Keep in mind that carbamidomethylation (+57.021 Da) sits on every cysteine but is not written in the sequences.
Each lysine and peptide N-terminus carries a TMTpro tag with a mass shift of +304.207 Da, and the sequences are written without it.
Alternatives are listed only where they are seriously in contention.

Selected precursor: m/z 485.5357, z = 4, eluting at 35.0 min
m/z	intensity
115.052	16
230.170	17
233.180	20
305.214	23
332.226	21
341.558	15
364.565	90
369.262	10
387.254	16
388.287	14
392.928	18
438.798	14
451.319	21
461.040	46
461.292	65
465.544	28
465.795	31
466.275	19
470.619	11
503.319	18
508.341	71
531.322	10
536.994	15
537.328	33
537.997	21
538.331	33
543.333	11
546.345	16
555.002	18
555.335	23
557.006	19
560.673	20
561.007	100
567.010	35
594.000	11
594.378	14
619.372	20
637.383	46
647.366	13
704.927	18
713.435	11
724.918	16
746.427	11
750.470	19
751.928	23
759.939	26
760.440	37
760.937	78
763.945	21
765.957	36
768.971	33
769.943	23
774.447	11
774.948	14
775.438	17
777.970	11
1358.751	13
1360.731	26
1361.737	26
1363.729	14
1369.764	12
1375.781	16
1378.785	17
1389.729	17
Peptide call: KRES[+79.9663]IEGK
Certainty: 99%
Formula: C63[13C]21H147N16[15N]6O26P
Explained intensity: 24%
Protein match: Lysine-specific demethylase 3B (KDM3B, Q7LBC6)
Neutral mass: 1938.114 Da
Assigned peaks:
115.052	16	n/a
230.170	17	n/a
233.180	20	n/a
305.214	23	cleaved tag
332.226	21	n/a
341.558	15	b3^3
364.565	90	n/a
369.262	10	b1^2
387.254	16	n/a
388.287	14	n/a
392.928	18	n/a
438.798	14	b2-NH3^2
451.319	21	y1
461.040	46	prec-H3PO4^4
461.292	65	prec-H3PO4^4 isotope
465.544	28	n/a
465.795	31	n/a
466.275	19	n/a
470.619	11	n/a
503.319	18	b3-NH3^2
508.341	71	y2
531.322	10	n/a
536.994	15	n/a
537.328	33	n/a
537.997	21	n/a
538.331	33	n/a
543.333	11	n/a
546.345	16	b4-H3PO4^2
555.002	18	n/a
555.335	23	n/a
557.006	19	n/a
560.673	20	n/a
561.007	100	n/a
567.010	35	n/a
594.000	11	n/a
594.378	14	n/a
619.372	20	y3-H2O
637.383	46	y3
647.366	13	n/a
704.927	18	n/a
713.435	11	n/a
724.918	16	n/a
746.427	11	n/a
750.470	19	y4
751.928	23	n/a
759.939	26	n/a
760.440	37	n/a
760.937	78	n/a
763.945	21	n/a
765.957	36	n/a
768.971	33	n/a
769.943	23	n/a
774.447	11	n/a
774.948	14	n/a
775.438	17	n/a
777.970	11	n/a
1358.751	13	n/a
1360.731	26	n/a
1361.737	26	n/a
1363.729	14	n/a
1369.764	12	n/a
1375.781	16	n/a
1378.785	17	n/a
1389.729	17	n/a

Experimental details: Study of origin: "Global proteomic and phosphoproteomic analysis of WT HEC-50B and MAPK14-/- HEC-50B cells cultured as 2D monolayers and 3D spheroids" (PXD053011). The material is from Homo sapiens. Conditions of this sample: strain: HEC-50B; material: cells; time: 12 days culture; extract: phosphopeptides (Fe-NTA enrichment); mixed conditions: wild type and MAPK14 knockout, 2D monolayer and 3D spheroid; fraction: 1. Proteolytic enzyme: trypsin. Instrument = Orbitrap Exploris 480; fragmentation = HCD.